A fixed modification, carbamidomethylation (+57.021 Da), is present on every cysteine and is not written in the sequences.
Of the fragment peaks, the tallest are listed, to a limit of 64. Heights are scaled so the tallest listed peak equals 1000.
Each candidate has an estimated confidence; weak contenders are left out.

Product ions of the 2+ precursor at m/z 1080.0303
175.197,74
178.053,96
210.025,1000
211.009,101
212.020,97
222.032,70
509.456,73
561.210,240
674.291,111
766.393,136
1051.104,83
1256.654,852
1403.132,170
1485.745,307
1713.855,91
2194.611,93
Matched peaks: 766.393 y_6, 1256.654 y_10, 1485.745 y_12 +TQ, 1713.855 y_14 +DI, 561.210 b_5, 674.291 b_6 +I
Assignment: TSQEDITQPFFVYDELVK - 90%
PTMs: none
Molecular formula: C99H147N21O33
Error: -0.4 ppm
Share of listed intensity explained: 48%
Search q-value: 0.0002
Residues the ladder does not order: T1-E4, T7-Q8, P9-V12, Y13-K18

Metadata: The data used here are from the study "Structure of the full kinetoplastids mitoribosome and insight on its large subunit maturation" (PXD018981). Species in the dataset: Leishmania tarentolae and Trypanosoma cruzi cruzi. The digesting enzyme was trypsin. Data acquired on Q Exactive.